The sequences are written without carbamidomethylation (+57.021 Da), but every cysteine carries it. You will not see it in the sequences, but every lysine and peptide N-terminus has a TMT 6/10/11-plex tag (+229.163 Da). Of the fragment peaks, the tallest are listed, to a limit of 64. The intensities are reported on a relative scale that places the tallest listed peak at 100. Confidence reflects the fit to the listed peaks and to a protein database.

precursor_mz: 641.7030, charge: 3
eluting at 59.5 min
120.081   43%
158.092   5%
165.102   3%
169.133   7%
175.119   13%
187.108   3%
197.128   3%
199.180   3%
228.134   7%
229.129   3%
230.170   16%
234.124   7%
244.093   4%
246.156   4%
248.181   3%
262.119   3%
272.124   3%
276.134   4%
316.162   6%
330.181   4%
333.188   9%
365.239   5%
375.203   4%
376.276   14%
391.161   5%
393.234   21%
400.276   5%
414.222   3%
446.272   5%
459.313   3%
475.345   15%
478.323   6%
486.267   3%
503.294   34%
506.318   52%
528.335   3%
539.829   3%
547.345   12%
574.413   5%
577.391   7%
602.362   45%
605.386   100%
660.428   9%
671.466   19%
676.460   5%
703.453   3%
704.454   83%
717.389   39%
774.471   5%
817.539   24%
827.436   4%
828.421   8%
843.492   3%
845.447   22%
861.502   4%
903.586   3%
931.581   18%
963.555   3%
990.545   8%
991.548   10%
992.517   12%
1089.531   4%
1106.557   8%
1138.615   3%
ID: YLVVLNFQDVGLSAR
Assignment confidence: 99%
Not ruled out: none
PTMs: only the fixed ones
Calculated monoisotopic mass: 1922.0828 Da
Intensity explained: 81%
Backbone bonds with an ion: 14 of 14
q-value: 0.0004
Protein match: Amino acid transporter heavy chain SLC3A2 (Slc3a2, Q794F9)
Order taken from the database: none
Marked peaks:
605.39 → b(3)
704.45 → b(4)
506.32 → b(2)
602.36 → y(6)
120.08 → F immonium
717.39 → y(7)
503.29 → y(5)
817.54 → b(5)
845.45 → y(8)
393.23 → b(1)
931.58 → b(6)
230.17 → whole tag
175.12 → y(1)
992.52 → y(9)
333.19 → y(3)
1106.56 → y(10)
828.42 → y(8)-17
577.39 → a(3)
228.13 → internal-LN
234.12 → internal-NF-28
478.32 → a(2)
316.16 → y(3)-17
365.24 → a(1)
676.46 → a(4)
158.09 → y(1)-17
446.27 → y(4)
391.16 → internal-FQD
375.20 → internal-LNF
244.09 → internal-QD
246.16 → y(2)
276.13 → internal-FQ
1089.53 → y(10)-17
827.44 → y(8)-18
229.13 → y(2)-17
262.12 → internal-NF
414.22 → y(8)-18^2
486.27 → y(5)-17
272.12 → internal-DVG
903.59 → a(6)

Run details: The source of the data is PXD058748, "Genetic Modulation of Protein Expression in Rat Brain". The sample was obtained from Rattus norvegicus. Conditions of this sample: material: whole brain. Digested with trypsin. Which instrument and fragmentation? Orbitrap Fusion and HCD.